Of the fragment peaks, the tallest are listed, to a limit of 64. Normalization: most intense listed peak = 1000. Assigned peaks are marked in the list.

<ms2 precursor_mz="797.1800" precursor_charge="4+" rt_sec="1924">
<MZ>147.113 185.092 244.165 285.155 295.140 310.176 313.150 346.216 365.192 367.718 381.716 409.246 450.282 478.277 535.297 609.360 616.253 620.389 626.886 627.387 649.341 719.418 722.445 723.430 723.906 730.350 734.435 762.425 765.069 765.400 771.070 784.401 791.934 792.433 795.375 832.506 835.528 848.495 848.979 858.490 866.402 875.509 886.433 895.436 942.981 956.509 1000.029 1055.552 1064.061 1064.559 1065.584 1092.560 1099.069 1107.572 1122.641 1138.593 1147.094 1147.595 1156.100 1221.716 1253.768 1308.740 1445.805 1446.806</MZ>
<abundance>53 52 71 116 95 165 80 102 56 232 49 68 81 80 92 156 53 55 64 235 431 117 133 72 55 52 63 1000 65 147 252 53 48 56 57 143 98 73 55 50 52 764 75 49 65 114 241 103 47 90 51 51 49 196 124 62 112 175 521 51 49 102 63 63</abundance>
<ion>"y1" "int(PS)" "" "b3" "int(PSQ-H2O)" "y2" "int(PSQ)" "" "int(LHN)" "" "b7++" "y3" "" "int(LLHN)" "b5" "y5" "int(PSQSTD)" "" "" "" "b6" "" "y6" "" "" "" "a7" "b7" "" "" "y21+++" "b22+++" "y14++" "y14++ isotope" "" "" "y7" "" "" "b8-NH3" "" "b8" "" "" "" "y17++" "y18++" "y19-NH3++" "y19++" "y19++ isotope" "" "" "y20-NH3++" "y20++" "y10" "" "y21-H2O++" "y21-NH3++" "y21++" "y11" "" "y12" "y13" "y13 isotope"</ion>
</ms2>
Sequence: (+43.01)-AGLLHNILPSQSTDLHHSVGTELLSLVYK (confidence 0.99)
Modifications: carbamylation on the N-terminus
Chemical formula: C142H229N39O44
Calculated monoisotopic mass: 3184.6881 Da
Precursor mass error: +0.9 ppm
Share of listed intensity explained: 74%
Source protein: DNA-dependent protein kinase catalytic subunit (PRKDC, P78527)
Residues: 1461-1489

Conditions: Taxon: Homo sapiens. The sample: run type: fraction series; strain: HEK293; material: cells; fraction: 11. Proteolysis was carried out with trypsin. Peptide fragmentation: HCD.